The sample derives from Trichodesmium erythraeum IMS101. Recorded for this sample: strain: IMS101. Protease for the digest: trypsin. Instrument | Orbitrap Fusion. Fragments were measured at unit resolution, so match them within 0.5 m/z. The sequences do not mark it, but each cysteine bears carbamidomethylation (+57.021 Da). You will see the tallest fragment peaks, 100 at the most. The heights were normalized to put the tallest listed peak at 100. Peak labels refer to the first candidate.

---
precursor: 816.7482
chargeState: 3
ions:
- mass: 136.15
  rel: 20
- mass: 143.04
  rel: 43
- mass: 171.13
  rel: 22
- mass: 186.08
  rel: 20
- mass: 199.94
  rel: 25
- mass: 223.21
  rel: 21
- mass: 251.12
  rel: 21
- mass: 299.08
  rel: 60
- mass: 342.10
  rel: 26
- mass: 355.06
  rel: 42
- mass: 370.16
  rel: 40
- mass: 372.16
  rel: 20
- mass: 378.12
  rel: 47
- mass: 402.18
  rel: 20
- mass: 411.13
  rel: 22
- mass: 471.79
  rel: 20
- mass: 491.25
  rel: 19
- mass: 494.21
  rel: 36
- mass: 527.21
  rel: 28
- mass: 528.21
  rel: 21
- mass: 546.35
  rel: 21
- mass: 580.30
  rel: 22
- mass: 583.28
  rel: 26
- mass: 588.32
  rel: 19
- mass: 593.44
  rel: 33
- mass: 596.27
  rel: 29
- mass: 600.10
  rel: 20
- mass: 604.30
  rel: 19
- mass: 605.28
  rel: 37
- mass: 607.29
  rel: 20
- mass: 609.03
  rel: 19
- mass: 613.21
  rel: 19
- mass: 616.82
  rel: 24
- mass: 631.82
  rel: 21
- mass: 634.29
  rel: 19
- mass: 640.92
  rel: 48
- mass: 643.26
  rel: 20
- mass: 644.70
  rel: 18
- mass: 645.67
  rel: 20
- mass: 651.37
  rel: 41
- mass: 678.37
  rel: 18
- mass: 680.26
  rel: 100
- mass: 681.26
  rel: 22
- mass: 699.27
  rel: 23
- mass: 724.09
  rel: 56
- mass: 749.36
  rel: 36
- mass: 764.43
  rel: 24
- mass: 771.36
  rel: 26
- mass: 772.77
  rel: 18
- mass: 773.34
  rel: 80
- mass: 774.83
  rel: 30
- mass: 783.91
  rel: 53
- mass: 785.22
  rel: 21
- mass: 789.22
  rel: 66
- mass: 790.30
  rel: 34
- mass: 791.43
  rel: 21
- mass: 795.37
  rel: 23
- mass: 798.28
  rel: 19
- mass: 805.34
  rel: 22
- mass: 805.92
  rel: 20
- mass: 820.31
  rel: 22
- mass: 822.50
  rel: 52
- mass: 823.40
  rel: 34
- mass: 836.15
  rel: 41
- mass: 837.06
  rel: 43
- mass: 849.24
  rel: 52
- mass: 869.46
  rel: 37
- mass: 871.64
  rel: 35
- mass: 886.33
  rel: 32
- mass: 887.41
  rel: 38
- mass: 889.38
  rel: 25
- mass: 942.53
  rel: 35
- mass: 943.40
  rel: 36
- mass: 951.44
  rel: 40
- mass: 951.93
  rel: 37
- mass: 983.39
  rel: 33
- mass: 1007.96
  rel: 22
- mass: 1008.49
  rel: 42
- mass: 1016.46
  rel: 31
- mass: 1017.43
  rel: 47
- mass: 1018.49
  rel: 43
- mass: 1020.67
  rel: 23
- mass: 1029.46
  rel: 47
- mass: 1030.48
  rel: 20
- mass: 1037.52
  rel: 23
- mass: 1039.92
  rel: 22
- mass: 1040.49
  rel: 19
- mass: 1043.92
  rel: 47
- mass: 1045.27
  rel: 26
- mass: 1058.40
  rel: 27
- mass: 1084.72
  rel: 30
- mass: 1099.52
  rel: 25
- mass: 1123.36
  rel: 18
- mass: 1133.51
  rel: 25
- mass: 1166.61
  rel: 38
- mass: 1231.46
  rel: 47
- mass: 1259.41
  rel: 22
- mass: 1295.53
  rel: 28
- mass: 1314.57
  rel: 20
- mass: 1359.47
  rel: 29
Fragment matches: 680.26 [y13^2] | 299.08 [b3] | 378.12 [y4] | 143.04 [a2] | 370.16 [b4] | 887.41 [b17^2] | 605.28 [y6] | 983.39 [y19^2] | 1359.47 [y13] | 771.36 [b15-H2O^2] | 583.28 [a7] | 889.38 [y9] | 1039.92 [y20^2] | 805.34 [y15^2] | 171.13 [b2] | 471.79 [b14^3] | 588.32 [y6-NH3] | 491.25 [y5] | 678.37 [b13^2]
Peptide call: GLQALGAEVHIEHGM[Oxidation]VNANISGSK
Conf.: confident
Modifications: oxidation on M15; Elemental formula: C103H170N32O35S; Theoretical neutral mass: 2447.2227 Da; Mass error: +0.0 ppm; Protein's organism: Trichodesmium erythraeum; Residues whose order the peaks leave open: G1-L2, G6-V9, H10-I11, E12-H13, V16-N17, S21-K24